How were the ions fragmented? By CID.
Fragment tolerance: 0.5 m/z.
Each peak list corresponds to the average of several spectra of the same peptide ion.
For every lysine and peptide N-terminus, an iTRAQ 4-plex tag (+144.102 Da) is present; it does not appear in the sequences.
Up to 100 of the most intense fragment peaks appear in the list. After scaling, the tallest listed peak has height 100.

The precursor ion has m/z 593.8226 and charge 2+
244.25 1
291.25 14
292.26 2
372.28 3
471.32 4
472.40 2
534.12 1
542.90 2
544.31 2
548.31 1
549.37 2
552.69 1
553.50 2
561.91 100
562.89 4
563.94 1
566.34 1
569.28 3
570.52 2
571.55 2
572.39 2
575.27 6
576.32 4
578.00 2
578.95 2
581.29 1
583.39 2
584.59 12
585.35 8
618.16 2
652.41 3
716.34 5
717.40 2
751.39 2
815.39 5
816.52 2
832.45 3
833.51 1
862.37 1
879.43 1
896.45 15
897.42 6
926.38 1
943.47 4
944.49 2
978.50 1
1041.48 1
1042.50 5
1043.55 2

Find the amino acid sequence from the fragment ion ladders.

The neutral mass of the precursor (m/z 593.8226, 2+) is 1185.631 Da.

y fragments, read from the C-terminus, starting with one water and one proton (19.018):
y1 291.25: +272.23 = K(+144.10)
y3 569.28: +278.03 = a gap that could be D + Y, or F + M, or M + M(+15.99)
y4 716.34: +147.06 = possibly F, or M(+15.99)
y5 815.39: +99.05 = V
y6 943.47: +128.08 = Q
The whole peptide (MH+) lies 243.17 above the last y ion, matching V with the terminal +144.10

Reading the b ions from the N-terminus, with a proton (1.007) as the start:
b2 372.28: +371.27 = a gap that could be A + R, or L/I + N, or Q + V, after taking off the terminal +144.10
b3 471.32: +99.04 = V
b ion 896.45: +425.13 = a gap, not read here
From the final b ion to the whole peptide (MH+ minus water): 272.18 = K(+144.10)

Result: VQV<147.06><278.03>K, incomplete where a mass is shown.

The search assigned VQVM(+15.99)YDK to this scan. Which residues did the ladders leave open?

147.06 Da is M(+15.99), whose residues add up to 147.035.
278.03 Da is YD, whose residues add up to 278.090.
Whole peptide: calculated 1185.631 Da, measured 1185.631.

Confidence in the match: 99%
Ion assignments: 896.45 b(6), 291.25 y(1), 584.59 parent-18^2+, 897.42 b(6) 13C, 815.39 y(5), 716.34 y(4), 471.32 b(3), 943.47 y(6), 569.28 y(3), 372.28 b(2), 944.49 y(6) 13C, 472.40 b(3) 13C, 717.40 y(4) 13C, 816.52 y(5) 13C